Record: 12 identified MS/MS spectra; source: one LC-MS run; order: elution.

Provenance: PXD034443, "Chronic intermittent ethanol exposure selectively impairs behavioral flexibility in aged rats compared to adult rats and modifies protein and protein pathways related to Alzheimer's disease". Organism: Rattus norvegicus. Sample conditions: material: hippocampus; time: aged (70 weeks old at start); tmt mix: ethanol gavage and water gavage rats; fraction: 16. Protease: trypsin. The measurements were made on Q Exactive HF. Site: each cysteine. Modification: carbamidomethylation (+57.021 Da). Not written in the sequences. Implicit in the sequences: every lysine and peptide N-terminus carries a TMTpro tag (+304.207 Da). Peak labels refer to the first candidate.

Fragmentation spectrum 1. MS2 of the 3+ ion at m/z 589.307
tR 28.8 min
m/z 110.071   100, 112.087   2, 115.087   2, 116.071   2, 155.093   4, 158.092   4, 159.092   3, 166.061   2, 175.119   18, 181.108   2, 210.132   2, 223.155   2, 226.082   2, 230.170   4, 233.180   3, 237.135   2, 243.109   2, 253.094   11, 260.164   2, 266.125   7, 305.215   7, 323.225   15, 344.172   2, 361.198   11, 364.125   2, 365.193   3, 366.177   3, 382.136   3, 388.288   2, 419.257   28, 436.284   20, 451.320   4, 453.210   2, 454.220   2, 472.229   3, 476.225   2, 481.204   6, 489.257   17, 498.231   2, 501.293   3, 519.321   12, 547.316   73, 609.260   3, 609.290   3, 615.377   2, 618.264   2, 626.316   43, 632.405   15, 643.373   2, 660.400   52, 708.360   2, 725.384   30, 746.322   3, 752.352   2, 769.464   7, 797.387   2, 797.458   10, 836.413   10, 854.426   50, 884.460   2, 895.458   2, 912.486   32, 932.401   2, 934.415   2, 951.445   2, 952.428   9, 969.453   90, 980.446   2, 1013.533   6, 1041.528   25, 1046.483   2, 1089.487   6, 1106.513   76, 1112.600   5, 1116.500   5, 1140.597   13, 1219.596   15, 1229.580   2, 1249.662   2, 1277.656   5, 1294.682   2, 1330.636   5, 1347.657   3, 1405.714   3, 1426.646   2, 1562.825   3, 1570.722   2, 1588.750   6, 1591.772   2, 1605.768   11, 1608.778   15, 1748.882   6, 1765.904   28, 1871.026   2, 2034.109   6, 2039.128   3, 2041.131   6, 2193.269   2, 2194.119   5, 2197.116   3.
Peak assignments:
175.12	y1
361.20	y2
489.26	y3
626.32	y4
725.38	y5
854.43	y6
969.45	y7
1106.51	y8
1219.60	y9
1347.66	y10
419.26	b1
547.32	b2
660.40	b3
797.46	b4
912.49	b5
1041.53	b6
1140.60	b7
1277.66	b8
1405.71	b9
158.09	y1-NH3
344.17	y2-NH3
472.23	y3-NH3
609.29	y4-NH3
708.36	y5-NH3
836.41	y6-H2O
951.45	y7-H2O
952.43	y7-NH3
476.23	y7-H2O²⁺
1089.49	y8-NH3
1330.64	y10-NH3
643.37	b3-NH3
895.46	b5-NH3
519.32	a2
632.41	a3
769.46	a4
1013.53	a6
1112.60	a7
1249.66	a8
1765.90	prec
237.14	internal VH
253.09	internal HD
266.13	internal HQ
364.13	internal HDE-H2O
365.19	internal VHQ
366.18	internal LHD
382.14	internal HDE
481.20	internal HDEV
110.07	H immonium
112.09	R-NH3 immonium
159.09	W immonium
305.22	cleaved tag
Proposed peptides: {"NQLHDEVHQWR": 0.99}
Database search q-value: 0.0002 | Observed mass: 1764.899 Da

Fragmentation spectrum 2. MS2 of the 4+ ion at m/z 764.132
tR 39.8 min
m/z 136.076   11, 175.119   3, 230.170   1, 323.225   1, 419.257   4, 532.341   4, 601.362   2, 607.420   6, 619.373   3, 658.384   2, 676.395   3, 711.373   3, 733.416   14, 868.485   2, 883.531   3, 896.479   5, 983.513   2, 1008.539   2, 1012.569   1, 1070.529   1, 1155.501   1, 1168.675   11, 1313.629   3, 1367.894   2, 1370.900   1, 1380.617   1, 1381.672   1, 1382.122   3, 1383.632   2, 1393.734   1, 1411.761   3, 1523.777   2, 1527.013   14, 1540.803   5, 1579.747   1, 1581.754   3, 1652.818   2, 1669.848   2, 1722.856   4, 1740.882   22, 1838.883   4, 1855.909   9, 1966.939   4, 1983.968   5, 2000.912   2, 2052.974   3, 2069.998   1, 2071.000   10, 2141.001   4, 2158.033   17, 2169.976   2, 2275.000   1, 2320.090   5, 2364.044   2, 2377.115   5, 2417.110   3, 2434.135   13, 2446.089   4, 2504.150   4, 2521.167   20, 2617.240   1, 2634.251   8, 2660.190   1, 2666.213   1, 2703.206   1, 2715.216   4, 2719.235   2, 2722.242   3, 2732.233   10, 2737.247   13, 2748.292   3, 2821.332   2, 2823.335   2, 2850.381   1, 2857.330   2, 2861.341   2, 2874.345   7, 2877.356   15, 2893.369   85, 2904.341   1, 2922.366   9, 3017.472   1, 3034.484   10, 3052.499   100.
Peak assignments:
175.12	y1
607.42	y2
883.53	y4
1012.57	y5
1168.68	y6
1411.76	y8
1540.80	y9
1669.85	y10
1740.88	y11
1855.91	y12
1983.97	y13
2071.00	y14
2158.03	y15
419.26	b1
532.34	b2
619.37	b3
676.40	b4
733.42	b5
896.48	b6
983.51	b7
1313.63	b10
1523.78	y9-NH3
1652.82	y10-NH3
1838.88	y12-NH3
1966.94	y13-NH3
2052.97	y14-H2O
2141.00	y15-NH3
2417.11	y18-H2O
2504.15	y19-H2O
2617.24	y20-H2O
601.36	b3-H2O
658.38	b4-H2O
868.49	a6
136.08	Y immonium
Proposed peptides: {"NLSGGYSSQDAEEQDREFEKR": 0.99}
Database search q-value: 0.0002 | Observed mass: 3052.499 Da

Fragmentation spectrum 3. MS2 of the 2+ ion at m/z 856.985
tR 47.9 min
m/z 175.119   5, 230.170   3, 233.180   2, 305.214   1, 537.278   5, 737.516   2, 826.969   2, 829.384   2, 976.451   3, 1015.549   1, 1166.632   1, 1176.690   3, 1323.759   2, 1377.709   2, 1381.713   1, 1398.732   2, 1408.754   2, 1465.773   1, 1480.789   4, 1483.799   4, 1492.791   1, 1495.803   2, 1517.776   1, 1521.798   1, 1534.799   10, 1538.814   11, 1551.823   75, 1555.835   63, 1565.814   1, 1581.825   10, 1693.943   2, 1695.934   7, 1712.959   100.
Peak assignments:
175.12	y1
537.28	y4
829.38	y6
976.45	y7
737.52	b1
1176.69	b4
1323.76	b5
1712.96	prec
305.21	cleaved tag
Proposed peptides: {"KFYEFSQR": 0.90}
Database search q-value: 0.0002 | Observed mass: 1711.955 Da

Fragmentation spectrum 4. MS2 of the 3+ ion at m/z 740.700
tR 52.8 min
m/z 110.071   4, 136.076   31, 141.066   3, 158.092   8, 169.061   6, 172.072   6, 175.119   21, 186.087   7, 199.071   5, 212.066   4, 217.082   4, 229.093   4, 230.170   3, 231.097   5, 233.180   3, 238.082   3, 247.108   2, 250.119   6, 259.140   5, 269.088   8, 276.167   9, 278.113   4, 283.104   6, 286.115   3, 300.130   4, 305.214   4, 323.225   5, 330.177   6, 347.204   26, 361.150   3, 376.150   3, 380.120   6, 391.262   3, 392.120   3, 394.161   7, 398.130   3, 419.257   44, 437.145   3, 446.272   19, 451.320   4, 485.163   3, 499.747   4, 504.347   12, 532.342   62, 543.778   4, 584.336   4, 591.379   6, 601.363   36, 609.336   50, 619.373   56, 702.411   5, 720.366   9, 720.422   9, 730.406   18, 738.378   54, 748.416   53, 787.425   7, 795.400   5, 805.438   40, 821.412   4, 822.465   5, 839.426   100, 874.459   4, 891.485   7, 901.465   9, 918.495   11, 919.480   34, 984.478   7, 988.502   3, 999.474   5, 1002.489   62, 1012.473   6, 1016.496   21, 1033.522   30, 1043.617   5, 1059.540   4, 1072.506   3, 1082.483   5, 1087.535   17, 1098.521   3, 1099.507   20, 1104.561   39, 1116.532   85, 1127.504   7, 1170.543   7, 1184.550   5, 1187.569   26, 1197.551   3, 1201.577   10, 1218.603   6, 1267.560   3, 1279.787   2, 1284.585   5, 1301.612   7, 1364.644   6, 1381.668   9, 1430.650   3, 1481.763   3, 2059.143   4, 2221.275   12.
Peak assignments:
175.12	y1
276.17	y2
347.20	y3
446.27	y4
609.34	y5
738.38	y6
839.43	y7
1002.49	y8
1116.53	y9
1187.57	y10
1301.61	y11
419.26	b1
532.34	b2
619.37	b3
748.42	b4
805.44	b5
919.48	b6
1033.52	b7
1104.56	b8
1218.60	b9
1381.67	b10
158.09	y1-NH3
259.14	y2-NH3
330.18	y3-NH3
720.37	y6-H2O
821.41	y7-H2O
984.48	y8-H2O
1098.52	y9-H2O
1099.51	y9-NH3
1170.54	y10-NH3
1284.59	y11-NH3
601.36	b3-H2O
730.41	b4-H2O
787.43	b5-H2O
901.47	b6-H2O
1016.50	b7-NH3
1087.54	b8-NH3
1201.58	b9-NH3
1364.64	b10-NH3
391.26	a1
504.35	a2
591.38	a3
720.42	a4
891.49	a6
172.07	internal GN
186.09	internal NA
199.07	internal SE-H2O
217.08	internal SE
229.09	internal NN
231.10	internal TE
250.12	internal NY-CO
278.11	internal NY
286.12	internal GNN
300.13	internal NNA
376.15	internal YTE-H2O
394.16	internal YTE
136.08	Y immonium
305.21	cleaved tag
Proposed peptides: {"NLSEGNNANYTEYVATR": 0.99}
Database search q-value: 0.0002 | Observed mass: 2219.078 Da

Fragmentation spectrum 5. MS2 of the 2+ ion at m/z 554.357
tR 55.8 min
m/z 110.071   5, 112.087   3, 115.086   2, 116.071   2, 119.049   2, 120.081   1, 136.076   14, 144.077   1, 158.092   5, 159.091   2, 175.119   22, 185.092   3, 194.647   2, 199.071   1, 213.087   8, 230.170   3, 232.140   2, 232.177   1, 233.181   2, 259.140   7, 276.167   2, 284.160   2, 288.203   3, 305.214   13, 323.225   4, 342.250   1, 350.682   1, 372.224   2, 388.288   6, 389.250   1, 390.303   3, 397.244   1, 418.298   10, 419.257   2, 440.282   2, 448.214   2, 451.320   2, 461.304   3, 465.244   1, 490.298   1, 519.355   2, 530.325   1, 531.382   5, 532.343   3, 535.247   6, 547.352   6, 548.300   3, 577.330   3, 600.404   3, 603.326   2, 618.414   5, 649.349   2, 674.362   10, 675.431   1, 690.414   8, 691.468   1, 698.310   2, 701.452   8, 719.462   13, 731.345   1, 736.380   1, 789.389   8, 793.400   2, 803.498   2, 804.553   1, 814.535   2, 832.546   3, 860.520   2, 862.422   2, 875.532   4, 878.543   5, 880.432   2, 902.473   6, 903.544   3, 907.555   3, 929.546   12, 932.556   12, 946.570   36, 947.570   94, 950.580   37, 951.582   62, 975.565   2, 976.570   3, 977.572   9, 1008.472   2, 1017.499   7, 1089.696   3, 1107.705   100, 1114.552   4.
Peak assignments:
175.12	y1
276.17	y2
389.25	y3
490.30	y4
577.33	y5
690.41	y6
418.30	b1
531.38	b2
618.41	b3
719.46	b4
832.55	b5
158.09	y1-NH3
259.14	y2-NH3
372.22	y3-NH3
600.40	b3-H2O
701.45	b4-H2O
814.54	b5-H2O
390.30	a1
691.47	a4
804.55	a5
1107.71	prec
112.09	R-NH3 immonium
305.21	cleaved tag
Proposed peptides: {"IISTITR": 0.90, "LLSTLTR": 0.10}
Leucine and isoleucine cannot be told apart here.
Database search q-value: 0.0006 | Observed mass: 1106.699 Da

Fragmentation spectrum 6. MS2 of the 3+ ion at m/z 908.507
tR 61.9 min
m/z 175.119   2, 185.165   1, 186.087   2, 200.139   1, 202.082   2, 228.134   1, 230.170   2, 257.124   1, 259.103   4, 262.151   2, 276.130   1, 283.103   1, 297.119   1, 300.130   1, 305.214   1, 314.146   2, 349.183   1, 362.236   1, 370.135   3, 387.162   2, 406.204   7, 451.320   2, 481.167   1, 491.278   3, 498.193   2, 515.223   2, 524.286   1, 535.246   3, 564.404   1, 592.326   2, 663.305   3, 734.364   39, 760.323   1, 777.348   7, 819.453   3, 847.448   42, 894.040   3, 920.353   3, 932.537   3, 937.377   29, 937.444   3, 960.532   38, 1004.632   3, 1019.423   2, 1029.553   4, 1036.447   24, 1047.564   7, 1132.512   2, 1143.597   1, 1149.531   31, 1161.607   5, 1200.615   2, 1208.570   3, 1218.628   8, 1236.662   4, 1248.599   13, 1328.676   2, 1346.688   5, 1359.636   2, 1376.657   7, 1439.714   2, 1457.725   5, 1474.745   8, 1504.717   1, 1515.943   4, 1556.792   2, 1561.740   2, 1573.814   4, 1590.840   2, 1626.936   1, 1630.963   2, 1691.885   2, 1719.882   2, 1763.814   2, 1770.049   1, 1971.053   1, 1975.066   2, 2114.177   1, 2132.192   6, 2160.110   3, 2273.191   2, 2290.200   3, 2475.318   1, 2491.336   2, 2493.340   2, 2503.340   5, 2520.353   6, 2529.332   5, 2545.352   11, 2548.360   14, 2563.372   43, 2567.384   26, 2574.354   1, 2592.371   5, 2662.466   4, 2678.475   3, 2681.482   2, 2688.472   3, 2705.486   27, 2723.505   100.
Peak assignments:
451.32	y1
564.40	y2
1004.63	y6
1515.94	y10
1630.96	y11
894.04	y12²⁺
2132.19	y15
592.33	b3
937.44	b6
1208.57	b8
1590.84	b11
1719.88	b12
2160.11	b16
2273.19	b17
1770.05	y12-NH3
2114.18	y15-H2O
1573.81	b11-NH3
1691.89	a12
2723.51	prec
305.21	cleaved tag
Proposed peptides: {"ATDETDRDIIREPLTELK": 0.90}
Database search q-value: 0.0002 | Observed mass: 2722.499 Da
Probably mixed in: GEQDLISNGQQVLVCNQEGSSR (3+, m/z 908.12): y1 175.12, y2 262.15, y3 349.18, y4 406.20, b2 491.28, y5 535.25, y6 663.31, b4 734.36, y7 777.35, b5 847.45, y8 937.38, b6 960.53, y9 1036.45, b7 1047.56, y10 1149.53, b8 1161.61, b9 1218.63, y11 1248.60, b10 1346.69, y12 1376.66, b11 1474.75, y13 1504.72, y14 1561.74

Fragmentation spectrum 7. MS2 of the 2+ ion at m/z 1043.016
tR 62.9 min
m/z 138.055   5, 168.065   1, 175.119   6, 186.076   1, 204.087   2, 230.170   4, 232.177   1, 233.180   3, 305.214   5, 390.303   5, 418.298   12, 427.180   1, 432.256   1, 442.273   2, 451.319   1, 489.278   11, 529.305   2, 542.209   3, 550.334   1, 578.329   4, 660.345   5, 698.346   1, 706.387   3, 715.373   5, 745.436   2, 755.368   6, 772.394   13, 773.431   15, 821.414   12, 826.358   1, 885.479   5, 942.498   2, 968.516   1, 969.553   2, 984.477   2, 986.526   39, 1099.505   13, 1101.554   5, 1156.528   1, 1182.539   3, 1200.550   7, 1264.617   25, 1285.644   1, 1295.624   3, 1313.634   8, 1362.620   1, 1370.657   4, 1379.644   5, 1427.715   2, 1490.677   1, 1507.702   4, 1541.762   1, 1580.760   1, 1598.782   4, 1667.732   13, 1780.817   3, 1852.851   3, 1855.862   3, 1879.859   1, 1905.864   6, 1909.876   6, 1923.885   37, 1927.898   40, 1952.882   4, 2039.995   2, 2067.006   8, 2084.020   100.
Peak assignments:
175.12	y1
432.26	y4
489.28	y5
715.37	y7
772.39	y8
885.48	y9
986.53	y10
1101.55	y11
1264.62	y12
1379.64	y13
1507.70	y14
1667.73	y15
418.30	b1
578.33	b2
706.39	b3
821.41	b4
984.48	b5
1099.51	b6
1200.55	b7
1313.63	b8
1370.66	b9
698.35	y7-NH3
755.37	y8-NH3
968.52	y10-H2O
1362.62	y13-NH3
1490.68	y14-NH3
1182.54	b7-H2O
1295.62	b8-H2O
390.30	a1
550.33	a2
1285.64	a8
305.21	cleaved tag
Proposed peptides: {"LCQDYDTIGPEGGSLR": 0.99}
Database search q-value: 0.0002 | Observed mass: 2084.017 Da

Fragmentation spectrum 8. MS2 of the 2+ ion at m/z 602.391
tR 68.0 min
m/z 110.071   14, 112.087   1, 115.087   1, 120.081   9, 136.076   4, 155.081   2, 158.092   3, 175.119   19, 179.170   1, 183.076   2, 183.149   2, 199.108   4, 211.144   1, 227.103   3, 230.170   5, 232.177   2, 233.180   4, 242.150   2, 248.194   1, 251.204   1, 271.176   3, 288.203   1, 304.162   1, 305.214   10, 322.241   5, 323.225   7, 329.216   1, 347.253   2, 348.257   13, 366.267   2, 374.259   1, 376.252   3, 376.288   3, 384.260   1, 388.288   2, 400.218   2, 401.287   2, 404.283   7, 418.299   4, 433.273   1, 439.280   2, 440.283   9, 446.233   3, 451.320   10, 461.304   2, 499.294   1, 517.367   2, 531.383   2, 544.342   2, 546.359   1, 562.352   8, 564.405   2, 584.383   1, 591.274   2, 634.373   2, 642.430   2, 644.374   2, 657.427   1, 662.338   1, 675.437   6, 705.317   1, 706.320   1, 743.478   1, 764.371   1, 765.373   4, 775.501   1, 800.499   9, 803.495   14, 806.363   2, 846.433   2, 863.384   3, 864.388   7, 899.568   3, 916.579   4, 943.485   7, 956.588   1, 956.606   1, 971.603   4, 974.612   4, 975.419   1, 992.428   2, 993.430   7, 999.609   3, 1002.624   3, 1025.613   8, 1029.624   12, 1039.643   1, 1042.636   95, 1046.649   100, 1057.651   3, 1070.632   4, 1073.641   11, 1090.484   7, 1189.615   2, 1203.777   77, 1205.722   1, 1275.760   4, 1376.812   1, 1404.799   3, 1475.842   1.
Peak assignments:
175.12	y1
288.20	y2
401.29	y3
642.43	y5
743.48	y6
800.50	y7
404.28	b1
461.30	b2
562.35	b3
675.44	b4
803.50	b5
916.58	b6
158.09	y1-NH3
271.18	y2-NH3
384.26	y3-NH3
544.34	b3-H2O
657.43	b4-H2O
376.29	a1
775.50	a5
1203.78	prec
112.09	R-NH3 immonium
305.21	cleaved tag
Proposed peptides: {"VGTLQILR": 0.90}
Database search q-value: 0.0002 | Observed mass: 1202.767 Da

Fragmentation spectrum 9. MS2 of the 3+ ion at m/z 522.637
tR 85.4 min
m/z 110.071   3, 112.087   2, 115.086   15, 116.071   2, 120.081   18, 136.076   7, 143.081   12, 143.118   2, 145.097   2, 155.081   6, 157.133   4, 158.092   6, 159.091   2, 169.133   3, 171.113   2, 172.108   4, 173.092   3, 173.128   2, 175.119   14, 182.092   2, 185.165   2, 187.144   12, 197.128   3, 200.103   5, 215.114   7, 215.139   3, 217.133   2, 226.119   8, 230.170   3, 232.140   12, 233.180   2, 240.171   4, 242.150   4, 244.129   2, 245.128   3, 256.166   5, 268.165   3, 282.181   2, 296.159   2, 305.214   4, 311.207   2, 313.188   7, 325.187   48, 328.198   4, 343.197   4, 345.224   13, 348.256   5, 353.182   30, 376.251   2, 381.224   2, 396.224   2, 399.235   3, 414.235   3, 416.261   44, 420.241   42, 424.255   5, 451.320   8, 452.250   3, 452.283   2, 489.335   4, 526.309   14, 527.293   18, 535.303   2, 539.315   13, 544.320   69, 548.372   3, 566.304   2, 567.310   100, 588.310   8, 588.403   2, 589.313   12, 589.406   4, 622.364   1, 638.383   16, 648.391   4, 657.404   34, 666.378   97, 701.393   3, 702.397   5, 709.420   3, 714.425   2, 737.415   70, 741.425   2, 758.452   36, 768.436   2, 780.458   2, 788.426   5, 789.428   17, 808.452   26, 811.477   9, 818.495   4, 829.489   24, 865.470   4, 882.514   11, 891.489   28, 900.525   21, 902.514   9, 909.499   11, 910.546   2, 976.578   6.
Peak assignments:
175.12	y1
232.14	y2
345.22	y3
416.26	y4
544.32	y5
657.40	y6
758.45	y7
829.49	y8
900.53	y9
420.24	b1
567.31	b2
666.38	b3
737.42	b4
808.45	b5
909.50	b6
158.09	y1-NH3
215.11	y2-NH3
328.20	y3-NH3
399.24	y4-NH3
527.29	y5-NH3
741.43	y7-NH3
811.48	y8-H2O
882.51	y9-H2O
891.49	b6-H2O
539.32	a2
638.38	a3
709.42	a4
780.46	a5
115.09	internal AA-CO
143.08	internal AA
143.12	internal VA-CO
145.10	internal AT-CO
155.08	internal AT-H2O
171.11	internal VA
172.11	internal QA-CO
173.09	internal AT
187.14	internal TI-CO
197.13	internal TI-H2O
200.10	internal QA
215.14	internal TI
226.12	internal AAT-H2O
242.15	internal IQ
244.13	internal AAT
313.19	internal IQA
325.19	internal TIQ-H2O
343.20	internal TIQ
414.24	internal ATIQ
112.09	R-NH3 immonium
120.08	F immonium
305.21	cleaved tag
Proposed peptides: {"DFVAATIQAIGR": 0.99}
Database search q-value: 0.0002 | Observed mass: 1564.889 Da

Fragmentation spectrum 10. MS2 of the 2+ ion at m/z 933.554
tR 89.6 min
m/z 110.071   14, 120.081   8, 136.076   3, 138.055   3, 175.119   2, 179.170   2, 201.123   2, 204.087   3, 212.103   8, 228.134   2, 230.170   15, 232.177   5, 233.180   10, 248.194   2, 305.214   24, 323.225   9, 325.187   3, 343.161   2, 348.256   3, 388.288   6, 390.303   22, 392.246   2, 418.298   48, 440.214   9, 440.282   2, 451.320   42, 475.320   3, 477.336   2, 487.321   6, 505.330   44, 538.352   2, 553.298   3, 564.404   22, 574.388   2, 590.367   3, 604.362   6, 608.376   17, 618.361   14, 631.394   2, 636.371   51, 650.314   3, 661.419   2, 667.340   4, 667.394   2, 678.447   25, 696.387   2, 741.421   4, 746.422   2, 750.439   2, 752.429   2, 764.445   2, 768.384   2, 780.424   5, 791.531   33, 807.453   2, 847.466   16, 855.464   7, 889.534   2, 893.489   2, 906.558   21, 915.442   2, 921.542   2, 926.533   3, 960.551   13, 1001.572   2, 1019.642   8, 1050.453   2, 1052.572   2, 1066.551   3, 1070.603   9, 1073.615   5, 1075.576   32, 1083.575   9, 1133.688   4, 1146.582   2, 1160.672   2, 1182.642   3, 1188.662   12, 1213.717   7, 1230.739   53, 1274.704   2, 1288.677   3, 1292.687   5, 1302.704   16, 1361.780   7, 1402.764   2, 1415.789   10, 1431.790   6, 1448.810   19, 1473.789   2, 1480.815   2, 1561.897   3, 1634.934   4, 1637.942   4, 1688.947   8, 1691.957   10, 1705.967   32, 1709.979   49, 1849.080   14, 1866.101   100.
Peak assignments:
451.32	y1
564.40	y2
678.45	y3
791.53	y4
906.56	y5
1019.64	y6
1133.69	y7
1230.74	y8
1361.78	y9
1448.81	y10
418.30	b1
505.33	b2
636.37	b3
847.47	b5
960.55	b6
1075.58	b7
1188.66	b8
1302.70	b9
1415.79	b10
661.42	y3-NH3
889.53	y5-NH3
1213.72	y8-NH3
1431.79	y10-NH3
487.32	b2-H2O
618.36	b3-H2O
390.30	a1
477.34	a2
608.38	a3
1160.67	a8
1274.70	a9
1866.10	prec
212.10	internal PN
228.13	internal NI
325.19	internal PNI
343.16	internal NID
440.21	internal PNID
553.30	internal PNIDL
667.34	internal PNIDLN
305.21	cleaved tag
Proposed peptides: {"ISMPNIDLNLK": 0.99}
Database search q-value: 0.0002 | Observed mass: 1865.093 Da

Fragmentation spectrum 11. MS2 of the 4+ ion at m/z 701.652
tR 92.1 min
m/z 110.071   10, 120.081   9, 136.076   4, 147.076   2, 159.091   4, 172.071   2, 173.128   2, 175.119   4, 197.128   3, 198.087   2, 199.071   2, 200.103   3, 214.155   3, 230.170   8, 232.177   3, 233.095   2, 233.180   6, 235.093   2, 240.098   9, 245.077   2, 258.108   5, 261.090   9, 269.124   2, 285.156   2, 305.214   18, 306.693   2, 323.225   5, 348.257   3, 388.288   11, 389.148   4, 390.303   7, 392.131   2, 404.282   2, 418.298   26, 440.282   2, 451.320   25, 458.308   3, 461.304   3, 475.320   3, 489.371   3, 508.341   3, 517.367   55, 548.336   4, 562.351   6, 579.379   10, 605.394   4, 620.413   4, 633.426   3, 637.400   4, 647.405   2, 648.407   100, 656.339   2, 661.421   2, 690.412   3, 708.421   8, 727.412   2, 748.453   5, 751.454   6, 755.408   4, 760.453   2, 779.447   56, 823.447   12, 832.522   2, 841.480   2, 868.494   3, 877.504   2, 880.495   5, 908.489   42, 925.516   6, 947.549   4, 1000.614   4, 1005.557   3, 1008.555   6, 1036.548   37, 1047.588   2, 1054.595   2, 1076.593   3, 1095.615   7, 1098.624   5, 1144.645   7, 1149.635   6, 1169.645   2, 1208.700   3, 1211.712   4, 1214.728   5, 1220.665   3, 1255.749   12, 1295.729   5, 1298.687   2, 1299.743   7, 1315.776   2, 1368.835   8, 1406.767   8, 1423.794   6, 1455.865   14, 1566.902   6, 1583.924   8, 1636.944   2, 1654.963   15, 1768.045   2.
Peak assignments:
451.32	y1
579.38	y2
708.42	y3
823.45	y4
1255.75	y5
1368.84	y6
1455.87	y7
1583.92	y8
1654.96	y9
1768.05	y10
418.30	b1
517.37	b2
648.41	b3
779.45	b4
908.49	b5
1036.55	b6
1149.64	b7
1220.67	b8
562.35	y2-NH3
690.41	y3-H2O
1566.90	y8-NH3
1636.94	y9-H2O
390.30	a1
489.37	a2
620.41	a3
751.45	a4
880.50	a5
1008.56	a6
200.10	internal AQ
233.10	internal ME-CO
240.10	internal EQ-H2O
245.08	internal DE
258.11	internal EQ
261.09	internal ME
389.15	internal MEQ
392.13	internal MME
548.34	internal KD
633.43	internal SLK
661.42	internal LKD
748.45	internal SLKD
305.21	cleaved tag
Proposed peptides: {"LVMMEQIAQSLKDEQK": 0.99}
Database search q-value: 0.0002 | Observed mass: 2802.579 Da

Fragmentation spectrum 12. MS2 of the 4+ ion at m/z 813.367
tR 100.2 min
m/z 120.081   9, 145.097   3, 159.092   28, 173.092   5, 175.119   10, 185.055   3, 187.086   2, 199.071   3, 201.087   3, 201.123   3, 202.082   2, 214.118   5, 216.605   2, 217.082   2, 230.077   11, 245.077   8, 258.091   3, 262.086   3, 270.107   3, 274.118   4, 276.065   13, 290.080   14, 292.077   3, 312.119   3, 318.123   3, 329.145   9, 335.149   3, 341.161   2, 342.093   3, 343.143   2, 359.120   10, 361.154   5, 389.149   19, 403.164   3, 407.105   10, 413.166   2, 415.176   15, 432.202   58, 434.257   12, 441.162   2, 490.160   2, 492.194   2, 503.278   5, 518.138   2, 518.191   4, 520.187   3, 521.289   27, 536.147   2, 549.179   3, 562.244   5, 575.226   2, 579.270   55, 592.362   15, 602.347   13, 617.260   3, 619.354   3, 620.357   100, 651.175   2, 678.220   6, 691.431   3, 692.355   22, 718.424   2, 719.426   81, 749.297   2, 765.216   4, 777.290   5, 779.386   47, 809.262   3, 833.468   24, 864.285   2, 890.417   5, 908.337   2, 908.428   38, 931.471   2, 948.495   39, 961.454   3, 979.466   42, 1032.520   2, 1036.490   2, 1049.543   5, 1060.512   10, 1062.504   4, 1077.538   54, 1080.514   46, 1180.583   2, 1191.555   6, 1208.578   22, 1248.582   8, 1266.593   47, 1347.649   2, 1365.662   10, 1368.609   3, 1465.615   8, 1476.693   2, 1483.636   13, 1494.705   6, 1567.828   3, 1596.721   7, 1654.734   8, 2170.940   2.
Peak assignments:
175.12	y1
335.15	y2
432.20	y3
216.61	y3²⁺
579.27	y4
692.36	y5
779.39	y6
908.43	y7
979.47	y8
1080.51	y9
1266.59	y10
1365.66	y11
1494.71	y12
1654.73	y13
434.26	b1
521.29	b2
620.36	b3
719.43	b4
833.47	b5
948.50	b6
1077.54	b7
1208.58	b8
1368.61	b9
1483.64	b10
1596.72	b11
2170.94	b15
318.12	y2-NH3
415.18	y3-NH3
562.24	y4-NH3
890.42	y7-H2O
961.45	y8-H2O
1062.50	y9-H2O
1248.58	y10-H2O
1347.65	y11-H2O
1476.69	y12-H2O
503.28	b2-H2O
602.35	b3-H2O
931.47	b6-NH3
1060.51	b7-NH3
1191.56	b8-NH3
1465.62	b10-H2O
592.36	a3
691.43	a4
1049.54	a7
1180.58	a8
145.10	internal TA-CO
173.09	internal TA
199.07	internal ES-H2O
201.09	internal AE
201.12	internal SL
202.08	internal ND-CO
214.12	internal VN
217.08	internal ES
230.08	internal ND
245.08	internal DE
258.09	internal PC
262.09	internal CE-CO
276.07	internal CD
290.08	internal CE
292.08	internal MC
329.15	internal VND
359.12	internal NDE
389.15	internal CDI
403.16	internal ICE
407.11	internal MCD
490.16	internal NDEM
518.19	internal DICE
520.19	internal MCDI
536.15	internal DEMC
549.18	internal CDIC
575.23	internal CEVW
120.08	F immonium
159.09	W immonium
Proposed peptides: {"ESVVNDEMCDICEVWTAESLFPCR": 0.99}
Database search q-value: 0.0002 | Observed mass: 3249.439 Da